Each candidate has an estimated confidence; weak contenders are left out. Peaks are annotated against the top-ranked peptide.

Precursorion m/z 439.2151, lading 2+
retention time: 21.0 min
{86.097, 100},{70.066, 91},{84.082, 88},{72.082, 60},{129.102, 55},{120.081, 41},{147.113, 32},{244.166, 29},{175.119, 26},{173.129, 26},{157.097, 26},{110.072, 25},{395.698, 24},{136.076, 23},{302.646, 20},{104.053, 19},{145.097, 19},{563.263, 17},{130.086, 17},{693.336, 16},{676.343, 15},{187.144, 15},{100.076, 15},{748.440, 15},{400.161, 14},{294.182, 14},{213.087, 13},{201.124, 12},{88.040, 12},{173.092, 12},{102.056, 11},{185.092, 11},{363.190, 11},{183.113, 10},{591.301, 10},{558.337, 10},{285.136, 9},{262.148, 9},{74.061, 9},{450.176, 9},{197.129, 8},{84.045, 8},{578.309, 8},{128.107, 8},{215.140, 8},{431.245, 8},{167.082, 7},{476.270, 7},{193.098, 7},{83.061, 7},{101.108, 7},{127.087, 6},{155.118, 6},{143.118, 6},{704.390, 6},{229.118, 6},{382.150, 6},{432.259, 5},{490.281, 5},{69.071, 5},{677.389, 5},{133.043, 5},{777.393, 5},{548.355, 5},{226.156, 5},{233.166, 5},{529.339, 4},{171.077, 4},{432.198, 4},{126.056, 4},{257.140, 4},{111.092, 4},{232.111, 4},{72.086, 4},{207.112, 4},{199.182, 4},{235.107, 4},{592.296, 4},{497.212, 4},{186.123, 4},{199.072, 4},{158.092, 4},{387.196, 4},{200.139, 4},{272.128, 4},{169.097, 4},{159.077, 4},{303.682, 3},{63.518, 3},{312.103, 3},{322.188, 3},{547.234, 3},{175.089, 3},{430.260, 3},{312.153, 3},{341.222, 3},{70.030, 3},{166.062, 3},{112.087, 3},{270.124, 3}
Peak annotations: immonium P = 70.07; immonium K-NH3 = 84.08; immonium D = 88.04; immonium K = 101.11; immonium H = 110.07; immonium F = 120.08; y1-H2O = 129.10; y1-NH3 = 130.09; y1 = 147.11; a2 = 157.10; b2-H2O = 167.08; b2 = 185.09; a3 = 272.13; y2 = 294.18; y6(2+) = 395.70; int(DFH) = 400.16; y3 = 431.25; int(PDFH) = 497.21; int(DFHF) = 547.23; y4 = 578.31; y5 = 693.34
Ranked matches:
  SPDFHFK	0.99
Precursor mass error: +3.0 ppm | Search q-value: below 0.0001 | Protein: Protein AHNAK2 (EmuJ_000760400, A0A068YCK1) | Measured neutral mass: 876.416 Da | Residues whose order the peaks leave open: none

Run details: Sample: Echinococcus multilocularis. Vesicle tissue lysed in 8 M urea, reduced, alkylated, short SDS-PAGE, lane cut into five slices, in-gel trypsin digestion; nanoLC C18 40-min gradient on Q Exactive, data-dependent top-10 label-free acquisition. Sample conditions: material: metacestode vesicle tissue; method: nanoLC C18, Q Exactive, data-dependent label-free. Enzyme used for proteolysis: trypsin. The fragmentation method was HCD.